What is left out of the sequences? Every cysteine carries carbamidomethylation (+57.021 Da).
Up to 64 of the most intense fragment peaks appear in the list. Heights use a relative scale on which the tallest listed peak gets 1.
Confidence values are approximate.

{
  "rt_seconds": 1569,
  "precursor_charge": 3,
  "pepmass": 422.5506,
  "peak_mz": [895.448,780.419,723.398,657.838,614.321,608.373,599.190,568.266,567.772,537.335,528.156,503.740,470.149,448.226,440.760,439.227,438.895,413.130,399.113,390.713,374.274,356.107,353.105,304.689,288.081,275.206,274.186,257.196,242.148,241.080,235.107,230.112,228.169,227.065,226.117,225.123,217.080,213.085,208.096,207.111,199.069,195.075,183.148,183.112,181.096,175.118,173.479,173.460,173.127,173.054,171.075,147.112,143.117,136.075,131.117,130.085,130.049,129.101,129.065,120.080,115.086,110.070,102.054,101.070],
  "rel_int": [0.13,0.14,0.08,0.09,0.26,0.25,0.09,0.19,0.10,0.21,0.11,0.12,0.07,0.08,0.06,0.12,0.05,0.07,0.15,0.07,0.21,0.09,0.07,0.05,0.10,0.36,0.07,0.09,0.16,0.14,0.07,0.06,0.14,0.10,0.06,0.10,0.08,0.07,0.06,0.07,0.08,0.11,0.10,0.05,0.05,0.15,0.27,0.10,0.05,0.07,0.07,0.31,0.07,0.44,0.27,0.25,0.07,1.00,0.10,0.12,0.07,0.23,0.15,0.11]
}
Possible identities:
1. LQEDGDAYVKK, probability 99%
Formula: C55H88N14O20
Theoretical neutral mass: 1264.6299 Da
Share of listed intensity explained: 53%
Cleavages seen: 9 of 10
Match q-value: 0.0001
Measured neutral mass: 1264.630 Da
Order not fixed by the main ion series: L1-Q2
Marked peaks: {"y1-H2O": 129.101, "immonium Y": 136.075, "y2": 275.206, "y1": 147.112, "y5": 608.373, "y1-NH3": 130.085, "y4": 537.335, "y3": 374.274, "y10-NH3^2": 568.266, "b2": 242.148, "immonium E": 102.054, "y7": 780.419, "y8": 895.448, "y9-H2O^2": 503.740, "immonium Q": 101.070, "internal-DGD": 288.081, "y10-H2O^2": 567.772, "b2-NH3": 225.123, "y2-H2O": 257.196, "y6": 723.398, "y8^2": 448.226, "y7^2": 390.713, "y5^2": 304.689}

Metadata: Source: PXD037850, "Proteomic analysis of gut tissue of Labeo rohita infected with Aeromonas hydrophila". The sample is from Labeo rohita. Proteomic comparison of intestine tissue of Labeo rohita (rohu) infected with Aeromonas hydrophila versus PBS-injected controls, sampled 48 hours after challenge. Label-free discovery proteomics on four pooled samples per group, with targeted SRM validation. Sample conditions: material: intestine tissue; treatment: vehicle (PBS injection); time: 48 hours post infection. Peptides were generated by digestion with trypsin. Spectra were acquired by HCD fragmentation; the instrument was Orbitrap Fusion.